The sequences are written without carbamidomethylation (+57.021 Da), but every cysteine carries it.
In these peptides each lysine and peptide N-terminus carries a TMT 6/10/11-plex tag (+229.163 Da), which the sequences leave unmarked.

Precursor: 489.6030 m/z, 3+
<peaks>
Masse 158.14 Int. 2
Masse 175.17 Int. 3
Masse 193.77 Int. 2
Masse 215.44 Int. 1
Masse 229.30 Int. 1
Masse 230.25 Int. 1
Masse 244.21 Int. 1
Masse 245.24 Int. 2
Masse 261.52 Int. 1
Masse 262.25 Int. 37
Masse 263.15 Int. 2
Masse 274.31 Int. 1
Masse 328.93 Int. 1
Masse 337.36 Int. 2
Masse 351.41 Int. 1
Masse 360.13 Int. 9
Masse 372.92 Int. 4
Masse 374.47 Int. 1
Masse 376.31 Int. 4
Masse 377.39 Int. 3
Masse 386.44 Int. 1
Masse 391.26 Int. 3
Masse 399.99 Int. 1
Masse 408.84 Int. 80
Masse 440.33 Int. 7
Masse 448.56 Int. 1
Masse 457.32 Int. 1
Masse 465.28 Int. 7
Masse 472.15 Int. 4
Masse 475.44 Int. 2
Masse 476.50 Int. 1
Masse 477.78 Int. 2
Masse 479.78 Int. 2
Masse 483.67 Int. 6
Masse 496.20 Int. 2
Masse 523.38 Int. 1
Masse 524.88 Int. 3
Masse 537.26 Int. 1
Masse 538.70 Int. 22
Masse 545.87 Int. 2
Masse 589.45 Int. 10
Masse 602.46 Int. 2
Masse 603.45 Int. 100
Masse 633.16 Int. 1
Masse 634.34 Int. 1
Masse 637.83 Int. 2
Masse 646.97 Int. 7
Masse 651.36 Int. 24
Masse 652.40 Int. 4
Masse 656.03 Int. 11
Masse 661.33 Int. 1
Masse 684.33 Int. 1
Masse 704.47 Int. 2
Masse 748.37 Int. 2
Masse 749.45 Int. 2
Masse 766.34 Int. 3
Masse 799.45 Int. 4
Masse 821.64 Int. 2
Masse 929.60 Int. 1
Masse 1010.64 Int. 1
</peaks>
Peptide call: RAPFDLFESR, confident, 99%
PTMs: only the fixed ones; Chemical formula: C64[13C]4H104N17[15N]O18; Calculated mass: 1465.7881 Da; Intensity explained: 75%; Backbone bonds with an ion: 6 of 9; Neutral mass: 1465.787 Da; Stretches of unproven order: R1-F4
Ion assignments: 175.17 y(1)+ +R, 262.25 y(2)+ +S, 391.26 y(3)+ +E, 651.36 y(5)+ +LF, 766.34 y(6)+ +D, 408.84 b(5)++, 929.60 b(6)+ +L, 465.28 b(6)++, 538.70 b(7)++ +F, 603.45 b(8)++ +E, 646.97 b(9)++ +S, 245.24 y(2)-NH3+, 440.33 b(2)-NH3+, 799.45 b(5)-NH3+, 483.67 precursor-H2O+++, 652.40 y(5)+ iso1

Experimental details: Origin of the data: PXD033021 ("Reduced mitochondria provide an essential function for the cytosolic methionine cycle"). Organism: Paratrimastix pyriformis. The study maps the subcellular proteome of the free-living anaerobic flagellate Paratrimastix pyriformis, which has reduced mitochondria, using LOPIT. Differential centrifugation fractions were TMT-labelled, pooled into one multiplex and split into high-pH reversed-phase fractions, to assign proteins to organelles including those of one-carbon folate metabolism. Experimental condition: material: cells; tmt channels: differential centrifugation subcellular fractions (LOPIT). Protein digestion was performed with trypsin. For these measurements the instrument was Orbitrap Fusion and fragmentation was done by CID. Low-resolution MS/MS; allow 0.5 m/z on fragment masses.